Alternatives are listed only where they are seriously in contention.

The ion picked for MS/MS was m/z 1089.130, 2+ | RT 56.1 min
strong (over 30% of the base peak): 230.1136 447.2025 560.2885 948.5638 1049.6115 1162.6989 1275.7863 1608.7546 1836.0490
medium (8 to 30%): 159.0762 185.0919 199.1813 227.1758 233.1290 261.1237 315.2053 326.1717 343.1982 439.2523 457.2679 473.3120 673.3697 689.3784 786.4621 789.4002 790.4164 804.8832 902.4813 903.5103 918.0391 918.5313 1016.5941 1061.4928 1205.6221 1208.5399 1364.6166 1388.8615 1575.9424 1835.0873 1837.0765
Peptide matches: {"SAAIPYWLLLTPQHLNVIK": "99%"}
Chemical formula: C105H165N25O25
Theoretical neutral mass: 2176.2408 Da
Identified fragments:
b2: 159.0762
int LL-CO: 199.1813
int LL: 227.1758
b3: 230.1136
int PY-CO: 233.1290
int PY: 261.1237
a4: 315.2053
b4: 343.1982
int PYW: 447.2025
y4: 473.3120
int IPYW: 560.2885
int PYWLL: 673.3697
int PQHLNV: 689.3784
int PYWLLL: 786.4621
b7: 789.4002
b8: 902.4813
y15²⁺: 918.0391
y8: 948.5638
y9: 1049.6115
y10: 1162.6989
y11: 1275.7863
y12: 1388.8615
y15: 1835.0873

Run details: Conditions of this sample: run type: standard. Ions fragmented via HCD. Material: synthetic peptides.